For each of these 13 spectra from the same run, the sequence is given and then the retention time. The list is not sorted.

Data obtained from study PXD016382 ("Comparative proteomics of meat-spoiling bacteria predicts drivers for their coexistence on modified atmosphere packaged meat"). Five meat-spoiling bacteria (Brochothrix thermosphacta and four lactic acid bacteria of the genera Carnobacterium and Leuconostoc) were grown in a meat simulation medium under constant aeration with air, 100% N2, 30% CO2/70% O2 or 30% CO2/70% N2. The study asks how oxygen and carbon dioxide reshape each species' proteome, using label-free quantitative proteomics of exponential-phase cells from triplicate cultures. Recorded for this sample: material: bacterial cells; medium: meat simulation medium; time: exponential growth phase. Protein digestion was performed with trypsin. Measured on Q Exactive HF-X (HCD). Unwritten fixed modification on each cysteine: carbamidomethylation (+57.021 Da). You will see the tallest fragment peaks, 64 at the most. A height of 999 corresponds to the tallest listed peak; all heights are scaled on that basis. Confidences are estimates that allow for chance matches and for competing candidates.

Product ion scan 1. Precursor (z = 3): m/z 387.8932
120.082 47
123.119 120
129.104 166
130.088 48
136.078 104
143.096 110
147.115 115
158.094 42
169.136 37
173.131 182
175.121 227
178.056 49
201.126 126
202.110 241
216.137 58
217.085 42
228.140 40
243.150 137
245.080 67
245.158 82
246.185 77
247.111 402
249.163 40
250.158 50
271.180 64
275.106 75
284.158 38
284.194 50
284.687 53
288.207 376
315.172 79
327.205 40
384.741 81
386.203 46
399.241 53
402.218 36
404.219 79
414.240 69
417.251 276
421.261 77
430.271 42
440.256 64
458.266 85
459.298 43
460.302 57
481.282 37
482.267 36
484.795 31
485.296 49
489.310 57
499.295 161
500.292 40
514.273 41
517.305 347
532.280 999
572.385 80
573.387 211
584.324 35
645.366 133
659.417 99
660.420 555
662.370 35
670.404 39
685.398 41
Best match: SKTSLIDELR, confident
Annotated peaks: y4 (532.280), y2 (288.207), b5 (517.305), y3 (417.251), y1 (175.121), b5-18 (499.295), y5 (645.366), b4 (404.219), y7-18^2 (414.240), y2-17 (271.180), b2 (216.137), a5 (489.310), y3-18 (399.241), y1-17 (158.094), int. KTSL (430.271), y4-18 (514.273)
Recorded at 41.3 min

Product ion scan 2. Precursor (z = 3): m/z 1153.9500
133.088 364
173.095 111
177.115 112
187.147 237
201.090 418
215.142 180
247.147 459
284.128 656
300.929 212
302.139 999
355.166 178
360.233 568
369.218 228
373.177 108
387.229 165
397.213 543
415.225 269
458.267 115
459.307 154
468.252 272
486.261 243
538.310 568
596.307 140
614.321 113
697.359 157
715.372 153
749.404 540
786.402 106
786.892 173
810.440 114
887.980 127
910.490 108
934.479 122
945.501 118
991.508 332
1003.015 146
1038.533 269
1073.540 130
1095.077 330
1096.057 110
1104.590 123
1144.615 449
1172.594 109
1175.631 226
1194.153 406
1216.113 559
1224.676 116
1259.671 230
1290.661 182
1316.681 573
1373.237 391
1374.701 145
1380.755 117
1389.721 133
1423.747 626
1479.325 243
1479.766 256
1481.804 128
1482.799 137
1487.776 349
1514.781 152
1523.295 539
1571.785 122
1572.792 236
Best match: AETIAQTLNMVVLADDSGLKVDALGGQPGVYSAR, confident
Annotated peaks: b3 (302.139), b3-18 (284.128), y28^2 (1423.747), y26^2 (1316.681), b4-18 (397.213), y7 (749.404), y30^2 (1523.295), y23^2 (1144.615), b2 (201.090), y24^2 (1194.153), y27^2 (1373.237), y29^2 (1487.776), y10 (991.508), y22^2 (1095.077), b5-18 (468.252), y21^2 (1038.533), b4 (415.225), b5 (486.261), int. TI-28 (187.147), y25^2 (1259.671), y12 (1175.631), y13 (1290.661), int. TI (215.142), a4 (387.229), b7-18 (697.359), b7 (715.372), y30-17^2 (1514.781), y20^2 (1003.015), b6-18 (596.307), b30^2 (1482.799), y14 (1389.721), b10 (1073.540), y18^2 (887.980), y11 (1104.590), y9 (934.479), y19^2 (945.501), a5 (458.267), b8-18 (810.440), b6 (614.321), a2 (173.095), b11 (1172.594), int. DSGL (373.177)
Recorded at 63.2 min

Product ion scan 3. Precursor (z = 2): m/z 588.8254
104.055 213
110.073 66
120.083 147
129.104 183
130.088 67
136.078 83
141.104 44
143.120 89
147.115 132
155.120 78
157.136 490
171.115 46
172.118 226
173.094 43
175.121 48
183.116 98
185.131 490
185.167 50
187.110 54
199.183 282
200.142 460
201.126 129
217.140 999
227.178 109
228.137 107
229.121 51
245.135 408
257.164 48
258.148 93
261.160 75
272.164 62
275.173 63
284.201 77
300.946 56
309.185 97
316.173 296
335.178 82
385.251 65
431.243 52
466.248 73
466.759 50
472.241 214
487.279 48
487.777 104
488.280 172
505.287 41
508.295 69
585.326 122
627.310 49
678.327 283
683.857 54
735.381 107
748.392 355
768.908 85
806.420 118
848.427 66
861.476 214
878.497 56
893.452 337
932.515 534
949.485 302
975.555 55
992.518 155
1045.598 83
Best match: MLAIYLHGMK, confident
Annotated peaks: a2 (217.140), y8 (932.515), b2 (245.135), y6 (748.392), b3 (316.173), y4 (472.241), y7 (861.476), imm M (104.055), y1-18 (129.104), y1 (147.115), y5 (585.326), y9 (1045.598), imm Y (136.078), y3 (335.178), y1-17 (130.088), imm H (110.073), y7^2 (431.243), y8^2 (466.759)
Likely also present: ALVSATEMLNK/2 at m/z 588.83, with b2 (185.131), y2 (261.160), b3 (284.201), y4 (505.287), y6 (735.381), y7 (806.420), y8 (893.452), y9 (992.518)
Recorded at 46.2 min

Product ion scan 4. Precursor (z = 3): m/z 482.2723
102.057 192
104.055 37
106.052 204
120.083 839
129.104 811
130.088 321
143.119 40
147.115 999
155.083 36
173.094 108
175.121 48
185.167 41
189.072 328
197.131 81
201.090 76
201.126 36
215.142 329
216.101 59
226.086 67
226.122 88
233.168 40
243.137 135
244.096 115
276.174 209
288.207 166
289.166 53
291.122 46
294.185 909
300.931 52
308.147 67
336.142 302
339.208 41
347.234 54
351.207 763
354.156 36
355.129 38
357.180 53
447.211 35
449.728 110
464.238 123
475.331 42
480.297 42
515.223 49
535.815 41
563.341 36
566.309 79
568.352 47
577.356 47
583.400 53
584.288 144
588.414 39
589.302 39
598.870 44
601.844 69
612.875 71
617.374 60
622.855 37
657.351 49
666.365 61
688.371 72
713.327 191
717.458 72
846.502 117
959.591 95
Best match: LENELEELKTVK, probable
Annotated peaks: y1 (147.115), y1-18 (129.104), a2 (215.142), y1-17 (130.088), imm E (102.057), b2 (243.137), y7 (846.502), y8 (959.591), y6 (717.458), y10^2 (601.844), y11^2 (666.365), y3 (347.234), b3 (357.180), y4 (475.331), y8^2 (480.297), y9-18^2 (535.815), y5 (588.414)
Recorded at 42.0 min

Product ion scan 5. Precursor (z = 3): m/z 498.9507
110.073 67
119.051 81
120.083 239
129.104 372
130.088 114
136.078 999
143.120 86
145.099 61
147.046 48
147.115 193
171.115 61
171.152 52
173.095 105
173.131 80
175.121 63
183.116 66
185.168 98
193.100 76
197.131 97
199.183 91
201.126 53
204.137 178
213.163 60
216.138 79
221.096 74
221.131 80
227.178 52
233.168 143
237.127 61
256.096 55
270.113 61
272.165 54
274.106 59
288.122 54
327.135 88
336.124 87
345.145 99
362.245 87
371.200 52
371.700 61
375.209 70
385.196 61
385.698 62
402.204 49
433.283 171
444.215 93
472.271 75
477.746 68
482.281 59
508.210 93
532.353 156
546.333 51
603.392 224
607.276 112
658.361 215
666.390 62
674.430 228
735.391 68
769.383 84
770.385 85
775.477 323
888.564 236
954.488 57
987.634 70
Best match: YGDTAVLTAAVASKK, confident
Annotated peaks: imm Y (136.078), y1-18 (129.104), y8 (775.477), y9 (888.564), y7 (674.430), y6 (603.392), y1 (147.115), y4 (433.283), y5 (532.353), y1-17 (130.088), b6 (607.276), int. TA (173.095), int. GDTA (345.145), int. VL-28 (185.168), b5 (508.210), y3 (362.245), b3 (336.124), int. AV-28 (143.120), int. SK (216.138), a2 (193.100), b2 (221.096), y10 (987.634), y14^2 (666.390), int. TA-28 (145.099), int. AV (171.115), int. DTA-18 (270.113), int. VL (213.163), int. GDT (274.106), int. GDT-18 (256.096), int. TAV (272.165), int. DTA (288.122)
Recorded at 39.9 min

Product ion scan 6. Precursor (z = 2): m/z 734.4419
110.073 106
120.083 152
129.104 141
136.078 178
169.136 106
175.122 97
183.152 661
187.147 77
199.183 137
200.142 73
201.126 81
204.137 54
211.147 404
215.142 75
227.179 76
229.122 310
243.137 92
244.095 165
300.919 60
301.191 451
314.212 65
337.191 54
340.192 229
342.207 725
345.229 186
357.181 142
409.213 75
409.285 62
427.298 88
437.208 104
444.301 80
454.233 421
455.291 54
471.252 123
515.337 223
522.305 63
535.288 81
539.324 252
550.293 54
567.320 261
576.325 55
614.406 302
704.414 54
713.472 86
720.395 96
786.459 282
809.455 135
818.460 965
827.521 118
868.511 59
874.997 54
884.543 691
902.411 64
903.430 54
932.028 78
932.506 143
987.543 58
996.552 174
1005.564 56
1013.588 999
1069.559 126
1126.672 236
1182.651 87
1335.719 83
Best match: LDLIEGNVVAVGLR, confident
Annotated peaks: y10 (1013.588), b3 (342.207), y9 (884.543), b2 (229.122), y6 (614.406), y11 (1126.672), y5 (515.337), y3 (345.229), y10-17 (996.552), int. DLIE (471.252), y8 (827.521), y1 (175.122), a4 (427.298), y7 (713.472), a2 (201.126), y4 (444.301), a3 (314.212), b4 (455.291)
Recorded at 57.2 min

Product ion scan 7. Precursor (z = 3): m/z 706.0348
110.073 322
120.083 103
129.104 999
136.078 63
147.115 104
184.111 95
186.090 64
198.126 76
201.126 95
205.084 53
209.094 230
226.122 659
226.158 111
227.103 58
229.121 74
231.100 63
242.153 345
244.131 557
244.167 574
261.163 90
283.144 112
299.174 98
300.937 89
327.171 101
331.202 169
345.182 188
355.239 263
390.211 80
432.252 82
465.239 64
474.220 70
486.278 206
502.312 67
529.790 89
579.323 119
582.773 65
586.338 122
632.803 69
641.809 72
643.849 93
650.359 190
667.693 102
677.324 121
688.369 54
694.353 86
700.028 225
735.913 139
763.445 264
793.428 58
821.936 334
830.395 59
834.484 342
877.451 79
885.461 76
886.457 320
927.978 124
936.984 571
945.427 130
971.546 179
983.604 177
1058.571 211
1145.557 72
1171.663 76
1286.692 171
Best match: DKTEGDAIDLSHALAFTSPK, confident
Annotated peaks: y1-18 (129.104), b2-18 (226.122), y2 (244.167), y18^2 (936.984), b2 (244.131), y8 (834.484), y16^2 (821.936), imm H (110.073), y17^2 (886.457), y7 (763.445), p-18^3 (700.028), y10 (1058.571), y9^2 (486.278), y6 (650.359), b3 (345.182), y9 (971.546), y12 (1286.692), y3 (331.202), y14^2 (735.913), b9 (945.427), y18-18^2 (927.978), y11^2 (586.338), b13^2 (677.324), y5 (579.323), y2-18 (226.158), y1 (147.115), imm F (120.083), y19^3 (667.693), b3-18 (327.171), int. LS (201.126), y12^2 (643.849), y10^2 (529.790), y4 (432.252), y17-18^2 (877.451), y11 (1171.663), int. ID (229.121), b12^2 (641.809), b11 (1145.557), b4 (474.220), b12-18^2 (632.803), int. TE (231.100), b8 (830.395), b2-17 (227.103), y15^2 (793.428)
Recorded at 52.1 min

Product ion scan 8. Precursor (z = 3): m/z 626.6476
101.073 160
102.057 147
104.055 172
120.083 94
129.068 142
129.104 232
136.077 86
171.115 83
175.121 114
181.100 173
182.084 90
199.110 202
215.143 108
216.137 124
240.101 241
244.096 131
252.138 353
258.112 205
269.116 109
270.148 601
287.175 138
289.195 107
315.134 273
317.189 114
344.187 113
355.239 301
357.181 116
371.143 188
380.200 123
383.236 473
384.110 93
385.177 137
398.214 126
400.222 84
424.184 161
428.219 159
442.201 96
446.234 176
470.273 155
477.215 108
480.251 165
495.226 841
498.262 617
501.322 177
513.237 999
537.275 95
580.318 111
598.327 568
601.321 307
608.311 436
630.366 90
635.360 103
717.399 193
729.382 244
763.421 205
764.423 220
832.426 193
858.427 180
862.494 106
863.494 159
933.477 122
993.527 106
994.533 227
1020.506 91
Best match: RLEAMQESTDSEVQVR, confident
Annotated peaks: b5 (601.321), b6 (729.382), y6 (717.399), y7 (832.426), b7 (858.427), y4 (501.322), imm M (104.055), imm Q (101.073), imm E (102.057), y8 (933.477), y1 (175.121), y9 (1020.506), y5 (630.366)
Recorded at 39.2 min

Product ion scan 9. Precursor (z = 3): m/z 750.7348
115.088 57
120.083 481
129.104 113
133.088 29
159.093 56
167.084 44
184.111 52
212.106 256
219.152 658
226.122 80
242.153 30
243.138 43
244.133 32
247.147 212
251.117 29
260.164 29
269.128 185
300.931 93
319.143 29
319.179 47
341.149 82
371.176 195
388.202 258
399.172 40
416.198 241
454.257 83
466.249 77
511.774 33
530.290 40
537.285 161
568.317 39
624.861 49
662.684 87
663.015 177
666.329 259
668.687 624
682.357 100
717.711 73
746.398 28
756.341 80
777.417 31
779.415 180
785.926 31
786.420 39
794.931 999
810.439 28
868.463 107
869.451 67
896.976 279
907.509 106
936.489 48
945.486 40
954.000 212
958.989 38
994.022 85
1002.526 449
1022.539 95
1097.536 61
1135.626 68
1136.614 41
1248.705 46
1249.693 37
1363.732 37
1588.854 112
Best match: VFPNGFPQDLLDKIEAFSGR, confident
Annotated peaks: y14^2 (794.931), a2 (219.152), y18^3 (668.687), imm F (120.083), y18^2 (1002.526), y16^2 (896.976), y6 (666.329), int. PN (212.106), int. FPNG (416.198), b2 (247.147), y17^2 (954.000), int. PNG (269.128), y7 (779.415), y5 (537.285), y14 (1588.854), y15^2 (868.463), y8 (907.509), y9 (1022.539), y8^2 (454.257), int. PQD (341.149), int. PQ (226.122), y4 (466.249), y19^3 (717.711), y10 (1135.626), int. PN-28 (184.111), y11^2 (624.861), y3 (319.179), y11 (1248.705), int. IE (243.138), y17-17^2 (945.486), y10^2 (568.317), y14-17^2 (786.420), y12 (1363.732), y9^2 (511.774), int. DK (244.133), y14-18^2 (785.926), int. NGF (319.143), y13^2 (746.398)
Recorded at 67.1 min

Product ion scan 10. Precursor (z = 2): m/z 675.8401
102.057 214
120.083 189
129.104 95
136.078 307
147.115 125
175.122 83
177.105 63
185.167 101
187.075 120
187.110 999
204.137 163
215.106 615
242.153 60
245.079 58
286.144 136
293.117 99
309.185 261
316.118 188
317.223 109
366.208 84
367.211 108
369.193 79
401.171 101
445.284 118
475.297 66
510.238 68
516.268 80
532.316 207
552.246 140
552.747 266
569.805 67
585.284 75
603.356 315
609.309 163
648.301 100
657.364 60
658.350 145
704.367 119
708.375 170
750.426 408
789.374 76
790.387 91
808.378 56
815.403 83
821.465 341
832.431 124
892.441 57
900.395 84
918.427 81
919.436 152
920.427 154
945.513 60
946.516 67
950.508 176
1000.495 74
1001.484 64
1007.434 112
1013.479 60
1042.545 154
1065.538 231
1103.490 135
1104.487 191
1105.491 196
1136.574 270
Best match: DVADEAFASGALGK, confident
Annotated peaks: a2 (187.110), b2 (215.106), y8 (750.426), y9 (821.465), y7 (603.356), y12 (1136.574), y11 (1065.538), imm E (102.057), y6 (532.316), imm F (120.083), int. ADE (316.118), y10 (950.508), y2 (204.137), b3 (286.144), y1 (147.115), int. AD (187.075), y5 (445.284), y3 (317.223), b4 (401.171), y1-18 (129.104), int. GAL (242.153), int. DE (245.079)
Recorded at 46.5 min

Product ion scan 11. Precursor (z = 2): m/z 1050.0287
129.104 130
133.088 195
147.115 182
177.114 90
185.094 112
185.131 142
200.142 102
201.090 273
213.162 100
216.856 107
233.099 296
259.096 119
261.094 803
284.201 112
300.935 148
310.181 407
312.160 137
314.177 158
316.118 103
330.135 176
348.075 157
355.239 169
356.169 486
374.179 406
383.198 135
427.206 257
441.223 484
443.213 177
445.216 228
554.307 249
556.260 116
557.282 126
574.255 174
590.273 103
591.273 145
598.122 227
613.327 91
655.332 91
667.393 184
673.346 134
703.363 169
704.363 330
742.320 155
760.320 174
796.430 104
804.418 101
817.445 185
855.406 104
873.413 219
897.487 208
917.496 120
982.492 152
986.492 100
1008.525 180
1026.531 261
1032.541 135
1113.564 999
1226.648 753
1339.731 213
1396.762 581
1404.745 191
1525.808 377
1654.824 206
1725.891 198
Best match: EMLAEEGLLSETELLMYK, confident
Annotated peaks: y9 (1113.564), b2 (261.094), y10 (1226.648), y12 (1396.762), b3-18 (356.169), y3 (441.223), y2 (310.181), b3 (374.179), y13 (1525.808), a2 (233.099), int. AE (201.090), y8 (1026.531), b4-18 (427.206), y4 (554.307), b4 (445.216), b8 (873.413), y11 (1339.731), y7 (897.487), y14 (1654.824), y15 (1725.891), y5 (667.393), y1 (147.115), y8-18 (1008.525), int. AEE (330.135), b7 (760.320), b5 (574.255), int. LAE (314.177), b7-18 (742.320), int. LA (185.131), y1-18 (129.104), y9^2 (557.282), int. EE (259.096), int. GLL (284.201), y6 (796.430), b8-18 (855.406), int. EEG (316.118), b9 (986.492)
Recorded at 65.2 min

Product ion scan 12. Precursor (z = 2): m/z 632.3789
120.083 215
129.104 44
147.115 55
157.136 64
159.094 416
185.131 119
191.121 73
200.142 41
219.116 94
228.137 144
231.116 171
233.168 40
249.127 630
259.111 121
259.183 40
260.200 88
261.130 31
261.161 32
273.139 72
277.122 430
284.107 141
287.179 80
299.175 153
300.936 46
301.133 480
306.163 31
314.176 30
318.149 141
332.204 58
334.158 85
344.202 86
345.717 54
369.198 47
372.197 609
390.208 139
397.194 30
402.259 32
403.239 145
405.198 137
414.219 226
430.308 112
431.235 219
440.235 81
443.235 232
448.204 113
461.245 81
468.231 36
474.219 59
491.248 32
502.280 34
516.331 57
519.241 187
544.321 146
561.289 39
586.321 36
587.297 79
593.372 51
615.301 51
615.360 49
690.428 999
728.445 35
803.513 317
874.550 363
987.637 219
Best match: EFLALPYGILK, confident
Annotated peaks: y6 (690.428), a2 (249.127), b3-18 (372.197), b2 (277.122), y8 (874.550), y7 (803.513), b4-18 (443.235), int. LPYG (431.235), y9 (987.637), imm F (120.083), int. PYGIL (544.321), int. PYG (318.149), b3 (390.208), b2-18 (259.111), int. LA (185.131), y4 (430.308), y2 (260.200), b4 (461.245), int. LA-28 (157.136), int. FLA (332.204), y1 (147.115), y6^2 (345.717), y5 (593.372), y1-18 (129.104), int. FL-28 (233.168), y7^2 (402.259), int. FL (261.161)
Recorded at 61.9 min

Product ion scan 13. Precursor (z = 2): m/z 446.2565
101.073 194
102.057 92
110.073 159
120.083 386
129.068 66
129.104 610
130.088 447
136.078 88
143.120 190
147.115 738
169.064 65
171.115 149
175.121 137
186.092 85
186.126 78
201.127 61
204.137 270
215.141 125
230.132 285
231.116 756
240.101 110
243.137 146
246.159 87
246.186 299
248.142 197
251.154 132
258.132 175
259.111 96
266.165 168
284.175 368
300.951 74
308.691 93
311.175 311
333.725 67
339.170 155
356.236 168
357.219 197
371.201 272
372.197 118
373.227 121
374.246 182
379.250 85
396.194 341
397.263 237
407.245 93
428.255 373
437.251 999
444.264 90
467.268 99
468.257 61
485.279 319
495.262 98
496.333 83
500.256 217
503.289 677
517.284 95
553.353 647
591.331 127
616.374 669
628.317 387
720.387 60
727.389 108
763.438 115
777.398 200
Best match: QFLEQVK, confident
Annotated peaks: p-18^2 (437.251), y1 (147.115), y4 (503.289), y5 (616.374), y1-18 (129.104), y1-17 (130.088), b5-18 (628.317), imm F (120.083), y4-18 (485.279), y2 (246.186), int. LEQ (371.201), b4-18 (500.256), a2 (248.142), y3-17 (357.219), a1 (101.073), y3 (374.246), y3-18 (356.236), int. LE (243.137), int. LE-28 (215.141), b3-17 (372.197), b6-18 (727.389), b2-17 (259.111), y5^2 (308.691), imm E (102.057)
Recorded at 37.4 min